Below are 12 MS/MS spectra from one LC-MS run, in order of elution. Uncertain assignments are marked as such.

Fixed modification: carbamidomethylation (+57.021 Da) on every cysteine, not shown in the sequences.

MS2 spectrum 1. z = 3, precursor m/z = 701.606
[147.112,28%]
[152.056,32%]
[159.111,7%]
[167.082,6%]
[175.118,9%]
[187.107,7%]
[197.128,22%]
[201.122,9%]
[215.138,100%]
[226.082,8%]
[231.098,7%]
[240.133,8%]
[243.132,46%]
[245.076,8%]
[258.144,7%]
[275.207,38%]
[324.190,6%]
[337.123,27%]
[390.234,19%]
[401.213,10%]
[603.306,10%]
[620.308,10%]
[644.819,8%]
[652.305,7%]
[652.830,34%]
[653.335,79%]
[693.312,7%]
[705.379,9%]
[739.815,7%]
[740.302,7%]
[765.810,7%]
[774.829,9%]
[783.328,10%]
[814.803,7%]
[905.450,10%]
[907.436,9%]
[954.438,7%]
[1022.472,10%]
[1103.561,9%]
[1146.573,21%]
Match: ELVS(+79.97)SSS(+79.97)SGSDSDSEVDKK [0.10]; ELVS(+79.97)SSSS(+79.97)GSDSDSEVDKK [0.05]; ELVS(+79.97)S(+79.97)SSSGSDSDSEVDKK [0.05]; ELVS(+79.97)SS(+79.97)SSGSDSDSEVDKK [0.05]; anything else [0.75]
The peaks do not settle the modification site.
What each peak is under the best match:
m/z 147.112: y1
m/z 275.207: y2
m/z 390.234: y3
m/z 705.379: y6
m/z 907.436: y8
m/z 1022.472: y9
m/z 243.132: b2
m/z 187.107: y3-NH3++
m/z 324.190: b3-H2O
m/z 215.138: a2

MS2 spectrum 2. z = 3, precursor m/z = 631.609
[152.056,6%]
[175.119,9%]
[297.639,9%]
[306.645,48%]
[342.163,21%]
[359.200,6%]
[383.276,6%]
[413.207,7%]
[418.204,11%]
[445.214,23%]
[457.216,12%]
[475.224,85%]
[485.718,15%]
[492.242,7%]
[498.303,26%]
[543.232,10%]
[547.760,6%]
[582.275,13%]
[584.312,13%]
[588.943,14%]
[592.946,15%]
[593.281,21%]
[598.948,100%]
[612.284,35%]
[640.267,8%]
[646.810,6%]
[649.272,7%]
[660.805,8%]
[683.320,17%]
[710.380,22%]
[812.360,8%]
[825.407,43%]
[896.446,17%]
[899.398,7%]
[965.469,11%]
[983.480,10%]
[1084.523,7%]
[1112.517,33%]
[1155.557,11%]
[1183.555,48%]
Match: LLRDPDDASEAHGS(+79.97)SSR [0.35]; LLRDPDDASEAHGSSS(+79.97)R [0.30]; LLRDPDDASEAHGSS(+79.97)SR [0.30]
The peaks do not settle the modification site.
What each peak is under the best match:
m/z 175.119: y1
m/z 383.276: b3
m/z 498.303: b4
m/z 710.380: b6
m/z 825.407: b7
m/z 413.207: b7++
m/z 896.446: b8
m/z 983.480: b9
m/z 492.242: b9++
m/z 1112.517: b10
m/z 1183.555: b11
m/z 660.805: b12++
m/z 418.204: y4-H3PO4
m/z 475.224: y5-H3PO4
m/z 612.284: y6-H3PO4
m/z 306.645: y6-H3PO4++
m/z 683.320: y7-H3PO4
m/z 342.163: y7-H3PO4++
m/z 812.360: y8-H3PO4
m/z 899.398: y9-H3PO4
m/z 485.718: y10-H3PO4++
m/z 543.232: y11-H3PO4++
m/z 649.272: y13-H3PO4++
m/z 965.469: b9-H2O
m/z 547.760: b10-H2O++
m/z 1084.523: a10
m/z 1155.557: a11
m/z 598.948: prec-H3PO4+++

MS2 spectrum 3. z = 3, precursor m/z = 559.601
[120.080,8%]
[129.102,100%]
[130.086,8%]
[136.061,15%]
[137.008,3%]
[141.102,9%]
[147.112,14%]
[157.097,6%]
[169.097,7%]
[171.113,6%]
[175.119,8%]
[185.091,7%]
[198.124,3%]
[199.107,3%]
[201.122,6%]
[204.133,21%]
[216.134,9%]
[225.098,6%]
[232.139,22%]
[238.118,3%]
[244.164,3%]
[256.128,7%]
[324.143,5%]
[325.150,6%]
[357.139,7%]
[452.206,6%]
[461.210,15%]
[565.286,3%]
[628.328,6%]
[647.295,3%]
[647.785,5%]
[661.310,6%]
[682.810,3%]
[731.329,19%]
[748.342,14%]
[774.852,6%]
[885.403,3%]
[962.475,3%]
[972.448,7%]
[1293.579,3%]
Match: not identified

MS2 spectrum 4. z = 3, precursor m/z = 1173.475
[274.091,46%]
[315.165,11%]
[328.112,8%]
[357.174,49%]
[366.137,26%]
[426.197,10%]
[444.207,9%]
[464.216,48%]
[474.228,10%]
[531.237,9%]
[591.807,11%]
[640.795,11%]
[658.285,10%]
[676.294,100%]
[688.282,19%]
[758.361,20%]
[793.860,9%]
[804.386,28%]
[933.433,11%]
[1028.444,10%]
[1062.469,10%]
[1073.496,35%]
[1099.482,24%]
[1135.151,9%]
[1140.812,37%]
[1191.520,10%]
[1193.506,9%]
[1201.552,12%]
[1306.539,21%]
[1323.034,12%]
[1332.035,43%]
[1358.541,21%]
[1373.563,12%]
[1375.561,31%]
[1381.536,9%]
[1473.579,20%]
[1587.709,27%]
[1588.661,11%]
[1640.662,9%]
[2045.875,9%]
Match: NLESEGKPEDEGSTEDEAKS(+79.97)DEEEKPDMEGK [0.85]; anything else [0.15]
What each peak is:
m/z 464.216: y4
m/z 676.294: y6
m/z 804.386: y7
m/z 933.433: y8
m/z 1062.469: y9
m/z 1191.520: y10
m/z 1306.539: y11
m/z 1473.579: y26++
m/z 357.174: b3
m/z 444.207: b4
m/z 758.361: b7
m/z 1099.482: b10
m/z 2045.875: b19
m/z 315.165: y3-H2O
m/z 658.285: y6-H2O
m/z 1375.561: y12-H3PO4
m/z 688.282: y12-H3PO4++
m/z 1332.035: y24-H3PO4++
m/z 426.197: b4-H2O
m/z 1140.812: prec-H3PO4+++

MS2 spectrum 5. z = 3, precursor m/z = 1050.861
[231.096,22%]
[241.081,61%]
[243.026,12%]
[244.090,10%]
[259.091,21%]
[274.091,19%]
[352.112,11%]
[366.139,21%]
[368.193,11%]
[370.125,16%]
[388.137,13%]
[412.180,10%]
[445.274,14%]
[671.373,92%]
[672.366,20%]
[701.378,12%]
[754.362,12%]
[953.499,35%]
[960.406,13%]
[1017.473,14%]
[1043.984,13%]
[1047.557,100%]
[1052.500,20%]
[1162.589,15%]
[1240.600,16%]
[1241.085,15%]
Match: unassigned

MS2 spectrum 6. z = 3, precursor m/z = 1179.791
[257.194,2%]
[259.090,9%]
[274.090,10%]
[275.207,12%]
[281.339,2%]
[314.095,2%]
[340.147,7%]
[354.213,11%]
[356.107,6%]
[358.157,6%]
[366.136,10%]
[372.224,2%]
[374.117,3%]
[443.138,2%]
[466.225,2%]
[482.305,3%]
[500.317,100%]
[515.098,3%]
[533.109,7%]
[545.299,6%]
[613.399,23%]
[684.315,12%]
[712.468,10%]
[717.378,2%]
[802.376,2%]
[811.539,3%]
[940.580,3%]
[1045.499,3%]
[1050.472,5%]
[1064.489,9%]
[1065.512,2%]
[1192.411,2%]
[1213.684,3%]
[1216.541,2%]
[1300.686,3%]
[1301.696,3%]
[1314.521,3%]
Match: EVEEDS(+79.97)EDEEM(+15.99)SEDEEDDSSGEEVVIPQKK [0.45]; EVEEDSEDEEM(+15.99)S(+79.97)EDEEDDSSGEEVVIPQKK [0.35]; EVEEDSEDEEM(+15.99)SEDEEDDS(+79.97)SGEEVVIPQKK [0.10]
The peaks do not settle the modification site.
What each peak is under the best match:
m/z 275.207: y2
m/z 500.317: y4
m/z 613.399: y5
m/z 712.468: y6
m/z 811.539: y7
m/z 940.580: y8
m/z 1213.684: y11
m/z 1300.686: y12
m/z 358.157: b3
m/z 257.194: y2-H2O
m/z 482.305: y4-H2O
m/z 340.147: b3-H2O
m/z 259.090: internal EE
m/z 354.213: internal PQK
m/z 356.107: internal EED-H2O
m/z 374.117: internal EED
m/z 1301.696: y12 isotope

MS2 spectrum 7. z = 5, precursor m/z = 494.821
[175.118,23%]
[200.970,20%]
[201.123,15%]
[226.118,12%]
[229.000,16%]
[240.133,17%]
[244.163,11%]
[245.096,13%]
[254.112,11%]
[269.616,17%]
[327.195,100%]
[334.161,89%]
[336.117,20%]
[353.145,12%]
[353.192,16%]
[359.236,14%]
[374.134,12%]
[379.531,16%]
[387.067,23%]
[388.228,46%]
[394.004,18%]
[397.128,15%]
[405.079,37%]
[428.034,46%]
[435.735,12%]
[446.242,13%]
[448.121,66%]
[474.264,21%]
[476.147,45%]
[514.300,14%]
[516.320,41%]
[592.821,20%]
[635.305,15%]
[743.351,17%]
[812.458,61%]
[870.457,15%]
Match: unassigned

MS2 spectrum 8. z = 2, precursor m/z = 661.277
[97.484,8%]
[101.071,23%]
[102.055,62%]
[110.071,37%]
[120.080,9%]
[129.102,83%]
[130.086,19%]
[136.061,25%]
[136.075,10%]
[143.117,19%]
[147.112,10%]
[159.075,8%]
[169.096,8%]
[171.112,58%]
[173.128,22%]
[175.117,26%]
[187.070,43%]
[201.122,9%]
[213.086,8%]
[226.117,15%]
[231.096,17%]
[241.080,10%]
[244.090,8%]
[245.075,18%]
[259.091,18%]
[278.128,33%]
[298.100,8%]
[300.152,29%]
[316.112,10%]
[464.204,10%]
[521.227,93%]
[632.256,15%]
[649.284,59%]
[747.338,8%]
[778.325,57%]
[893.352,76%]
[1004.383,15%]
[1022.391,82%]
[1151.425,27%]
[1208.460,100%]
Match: none found

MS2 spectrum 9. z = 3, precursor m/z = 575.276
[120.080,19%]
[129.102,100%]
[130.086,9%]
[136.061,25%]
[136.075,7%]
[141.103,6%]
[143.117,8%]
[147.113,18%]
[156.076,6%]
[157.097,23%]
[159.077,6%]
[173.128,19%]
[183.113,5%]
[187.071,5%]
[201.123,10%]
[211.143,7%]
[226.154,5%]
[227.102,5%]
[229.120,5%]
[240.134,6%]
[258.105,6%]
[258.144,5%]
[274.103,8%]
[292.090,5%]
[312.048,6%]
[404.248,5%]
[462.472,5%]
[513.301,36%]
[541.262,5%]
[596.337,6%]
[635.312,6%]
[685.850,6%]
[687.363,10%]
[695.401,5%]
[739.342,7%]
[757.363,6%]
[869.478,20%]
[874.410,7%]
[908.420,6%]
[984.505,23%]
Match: unassigned

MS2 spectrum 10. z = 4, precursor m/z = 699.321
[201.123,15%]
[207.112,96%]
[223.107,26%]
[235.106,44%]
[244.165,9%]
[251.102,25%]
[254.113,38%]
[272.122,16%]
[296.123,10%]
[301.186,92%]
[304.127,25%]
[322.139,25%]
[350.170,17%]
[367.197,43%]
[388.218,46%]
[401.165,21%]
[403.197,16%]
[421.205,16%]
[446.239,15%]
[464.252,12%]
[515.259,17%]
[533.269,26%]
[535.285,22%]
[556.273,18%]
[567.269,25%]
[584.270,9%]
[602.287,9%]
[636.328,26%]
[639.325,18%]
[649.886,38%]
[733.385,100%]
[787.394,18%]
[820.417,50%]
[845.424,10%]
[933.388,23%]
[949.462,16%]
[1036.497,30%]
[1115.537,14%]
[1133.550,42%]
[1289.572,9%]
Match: AYSYVASSS(+79.97)PPLSPSSPSESPTFSPGK [0.35]; AYSYVASSSPPLS(+79.97)PSSPSESPTFSPGK [0.15]; AYSYVASSSPPLSPSS(+79.97)PSESPTFSPGK [0.15]; AYSYVAS(+79.97)SSPPLSPSSPSESPTFSPGK [0.10]; anything else [0.25]
The peaks do not settle the modification site.
What each peak is under the best match:
m/z 301.186: y3
m/z 388.218: y4
m/z 535.285: y5
m/z 636.328: y6
m/z 733.385: y7
m/z 367.197: y7++
m/z 820.417: y8
m/z 949.462: y9
m/z 1036.497: y10
m/z 1133.550: y11
m/z 567.269: y11++
m/z 235.106: b2
m/z 322.139: b3
m/z 584.270: b5
m/z 1115.537: y11-H2O
m/z 304.127: b3-H2O
m/z 207.112: a2
m/z 556.273: a5
m/z 201.123: internal LS
m/z 223.107: internal YS-CO
m/z 251.102: internal YS
m/z 254.113: internal SPS-H2O
m/z 272.122: internal SPS
m/z 350.170: internal SYV
m/z 401.165: internal SPSE
m/z 421.205: internal SYVA

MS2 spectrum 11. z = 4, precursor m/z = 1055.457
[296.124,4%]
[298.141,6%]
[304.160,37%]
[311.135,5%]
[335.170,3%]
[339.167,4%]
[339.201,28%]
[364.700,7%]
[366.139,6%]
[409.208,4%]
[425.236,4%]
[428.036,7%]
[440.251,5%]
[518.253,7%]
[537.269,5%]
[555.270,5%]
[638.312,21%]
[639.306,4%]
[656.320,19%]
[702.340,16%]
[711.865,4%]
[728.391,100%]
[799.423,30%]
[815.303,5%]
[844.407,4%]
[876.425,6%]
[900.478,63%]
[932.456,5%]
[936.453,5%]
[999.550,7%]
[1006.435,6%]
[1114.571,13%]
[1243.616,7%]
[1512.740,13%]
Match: ESPLQTPAEDGS(+79.97)EELGSETSDAKST(+79.97)PTAEDVTAPLVDER [0.10]; ESPLQTPAEDGSEELGS(+79.97)ETSDAKST(+79.97)PTAEDVTAPLVDER [0.10]; ESPLQTPAEDGSEELGSETS(+79.97)DAKST(+79.97)PTAEDVTAPLVDER [0.10]; ESPLQTPAEDGSEELGSETSDAKS(+79.97)T(+79.97)PTAEDVTAPLVDER [0.05]; anything else [0.65]
The peaks do not settle the modification site.
What each peak is under the best match:
m/z 304.160: y2
m/z 518.253: y4
m/z 728.391: y6
m/z 364.700: y6++
m/z 799.423: y7
m/z 900.478: y8
m/z 999.550: y9
m/z 1114.571: y10
m/z 1243.616: y11
m/z 1512.740: y14
m/z 555.270: b5
m/z 656.320: b6
m/z 296.124: b3-H2O
m/z 409.208: b4-H2O
m/z 537.269: b5-H2O
m/z 638.312: b6-H2O
m/z 639.306: b6-NH3
m/z 298.141: internal PAE
m/z 339.201: internal PLQ
m/z 425.236: internal PLVD
m/z 440.251: internal PLQT

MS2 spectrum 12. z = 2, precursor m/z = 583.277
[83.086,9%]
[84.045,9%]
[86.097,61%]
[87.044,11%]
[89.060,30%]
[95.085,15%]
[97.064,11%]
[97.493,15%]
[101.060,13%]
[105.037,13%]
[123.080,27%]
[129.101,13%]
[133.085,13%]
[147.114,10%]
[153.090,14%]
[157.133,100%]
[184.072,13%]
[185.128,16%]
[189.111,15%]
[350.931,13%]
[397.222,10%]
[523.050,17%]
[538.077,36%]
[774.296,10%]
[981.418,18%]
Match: no reliable match

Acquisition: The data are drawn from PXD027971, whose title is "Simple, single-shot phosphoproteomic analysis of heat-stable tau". The study's record names Macaca mulatta and Rattus norvegicus. Sample conditions: material: dorsolateral prefrontal cortex; time: 19.5 years of age; age group: aged, low tau phosphorylation; extract: heat-stable fraction, TiO2 phosphopeptide enrichment. Enzymatic digestion was performed using trypsin. Which instrument? Q Exactive.